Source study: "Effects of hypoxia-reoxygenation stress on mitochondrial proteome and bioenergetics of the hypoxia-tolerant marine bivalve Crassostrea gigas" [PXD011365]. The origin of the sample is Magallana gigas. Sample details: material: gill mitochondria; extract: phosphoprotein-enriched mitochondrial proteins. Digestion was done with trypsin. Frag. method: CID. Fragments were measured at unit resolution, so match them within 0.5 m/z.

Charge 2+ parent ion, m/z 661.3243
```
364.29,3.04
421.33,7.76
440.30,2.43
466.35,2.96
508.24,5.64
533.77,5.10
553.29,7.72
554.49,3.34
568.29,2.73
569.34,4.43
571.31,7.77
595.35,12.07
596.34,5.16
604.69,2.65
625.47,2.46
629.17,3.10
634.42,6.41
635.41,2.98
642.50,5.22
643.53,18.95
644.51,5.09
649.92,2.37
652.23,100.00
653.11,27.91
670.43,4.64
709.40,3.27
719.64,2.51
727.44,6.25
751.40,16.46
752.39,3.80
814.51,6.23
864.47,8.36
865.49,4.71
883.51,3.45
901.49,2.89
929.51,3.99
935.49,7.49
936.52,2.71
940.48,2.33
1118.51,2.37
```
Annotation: y3 at 364.29, y4 at 421.33, b5-18 at 440.30, y5 at 508.24, b6-18 at 553.29, y12^2+ at 568.29, b6 at 571.31, y6 at 595.35, y6 13C at 596.34, b7 at 670.43, b8-18 at 709.40, b8 at 727.44, y8 at 751.40, y8 13C at 752.39, b9 at 814.51, y9 at 864.47, y9 13C at 865.49, b10-18 at 883.51, b10 at 901.49, y10 at 935.49, y10 13C at 936.52, b11-18 at 940.48, b12 at 1118.51
Matches:
  GETVALVGSSGC(+57.02)GK | confident
Elemental formula: C53H92N16O21S; Monoisotopic mass: 1320.6344 Da; Share of listed intensity explained: 39%; Backbone bonds with an ion: 10 of 13; Stretches of unproven order: G1-E2, T3-V4, G13-K14